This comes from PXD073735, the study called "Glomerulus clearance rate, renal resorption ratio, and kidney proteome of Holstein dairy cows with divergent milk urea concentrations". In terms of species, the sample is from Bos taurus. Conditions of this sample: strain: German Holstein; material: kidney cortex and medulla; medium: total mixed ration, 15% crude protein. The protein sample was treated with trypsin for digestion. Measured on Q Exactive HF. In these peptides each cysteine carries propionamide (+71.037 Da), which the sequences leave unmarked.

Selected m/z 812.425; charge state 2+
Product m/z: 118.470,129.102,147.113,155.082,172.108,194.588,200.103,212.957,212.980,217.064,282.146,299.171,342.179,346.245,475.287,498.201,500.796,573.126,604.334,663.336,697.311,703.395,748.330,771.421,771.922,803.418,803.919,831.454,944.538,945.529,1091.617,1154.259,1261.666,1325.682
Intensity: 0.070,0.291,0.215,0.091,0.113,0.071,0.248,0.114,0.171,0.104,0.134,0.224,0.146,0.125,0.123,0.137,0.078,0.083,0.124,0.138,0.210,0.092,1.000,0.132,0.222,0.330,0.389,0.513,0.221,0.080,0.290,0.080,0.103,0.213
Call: QAVSM(+15.99)FLGAVEEAKK
Reliability: 99%
Calculated monoisotopic mass: 1622.8338 Da; Matched intensity: 57%; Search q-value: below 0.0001; Precursor neutral mass: 1622.835 Da
Fragment ions: 129.102 is y(1)-H2O, 147.113 is y(1), 172.108 is a(2), 200.103 is b(2), 282.146 is b(3)-NH3, 299.171 is b(3), 346.245 is y(3), 475.287 is y(4), 604.334 is y(5), 663.336 is y(12)++, 703.395 is y(6), 803.418 is parent-H2O++, 803.919 is parent-NH3++, 831.454 is y(8), 944.538 is y(9), 1091.617 is y(10), 1325.682 is y(12)